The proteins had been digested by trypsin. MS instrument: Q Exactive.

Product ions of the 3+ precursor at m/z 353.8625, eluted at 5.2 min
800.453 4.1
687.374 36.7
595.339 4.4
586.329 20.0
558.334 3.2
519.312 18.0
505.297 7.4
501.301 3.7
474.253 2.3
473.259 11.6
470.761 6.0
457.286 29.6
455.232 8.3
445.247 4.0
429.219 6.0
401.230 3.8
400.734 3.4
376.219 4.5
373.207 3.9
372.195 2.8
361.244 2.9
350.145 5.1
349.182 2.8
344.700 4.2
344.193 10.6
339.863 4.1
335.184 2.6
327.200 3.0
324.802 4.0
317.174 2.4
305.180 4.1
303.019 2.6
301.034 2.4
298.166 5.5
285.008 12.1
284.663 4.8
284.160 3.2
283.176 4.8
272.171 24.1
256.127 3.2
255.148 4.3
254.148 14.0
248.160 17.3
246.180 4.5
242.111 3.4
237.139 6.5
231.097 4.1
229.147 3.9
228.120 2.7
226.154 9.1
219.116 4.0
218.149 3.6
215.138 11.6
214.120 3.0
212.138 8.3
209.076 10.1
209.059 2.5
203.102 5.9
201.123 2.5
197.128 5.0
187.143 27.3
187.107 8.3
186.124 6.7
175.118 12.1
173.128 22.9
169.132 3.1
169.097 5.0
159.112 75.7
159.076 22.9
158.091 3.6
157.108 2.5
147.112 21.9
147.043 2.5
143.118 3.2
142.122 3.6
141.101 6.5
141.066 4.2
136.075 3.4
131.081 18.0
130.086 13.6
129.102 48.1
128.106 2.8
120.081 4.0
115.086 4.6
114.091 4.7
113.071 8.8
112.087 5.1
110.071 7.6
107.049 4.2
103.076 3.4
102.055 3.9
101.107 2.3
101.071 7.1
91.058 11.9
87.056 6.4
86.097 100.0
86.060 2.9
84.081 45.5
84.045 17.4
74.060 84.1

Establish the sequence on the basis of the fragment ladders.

Neutral mass 1058.566 Da (precursor m/z 353.8625, 3+).

y series (read from the C-terminus; start 19.018, water plus a proton):
y1 175.118: +156.100 = R
y2 272.171: +97.053 = P
y4 457.286: +185.115 = tentatively G + K, order unknown
y5 586.329: +129.043 = E
y6 687.374: +101.045 = T
y7 800.453: +113.079 = L/I
From the last y ion to the whole peptide (MH+): 259.12 = tentatively C + R, or K + M, order unknown

b series, reading in from the N-terminus, initial value a proton (1.007):
b2 159.076: +158.069 = tentatively A + S, or G + T, order unknown
b4 373.207: +214.131 = tentatively L/I + T, order unknown
b5 474.253: +101.046 = T

Across the two ladders, b 159.076 to the complement of y 800.453: 101.05 = T

These steps get as far as [158.069 Da]TLTE[185.115 Da]PR, leaving the gaps open. Mass does not tell L from I, so L stands for either.

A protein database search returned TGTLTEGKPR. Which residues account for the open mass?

TG weighs 158.069, for the gap of 158.069.
GK weighs 185.116, for the gap of 185.115.
Total: 1058.572 Da calculated, 1058.566 Da from the precursor.

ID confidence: firm
What each peak is: y1 at 175.12, y2 at 272.17, y4 at 457.29, y4^2+ at 229.15, y5 at 586.33, y6 at 687.37, y6^2+ at 344.19, y7 at 800.45, y7^2+ at 400.73, b2 at 159.08, b4 at 373.21, b5 at 474.25, y1-H2O at 157.11, y1-NH3 at 158.09, y5-H2O^2+ at 284.66, y6-H2O^2+ at 335.18, y9-H2O^2+ at 470.76, b2-H2O at 141.07, b3-H2O at 242.11, a1 at 74.06, a2 at 131.08, int. GKP at 283.18, immonium E-H2O at 84.05, immonium K-NH3 at 84.08, immonium L/I at 86.10, immonium K at 101.11, immonium E at 102.06, immonium R-NH3 at 112.09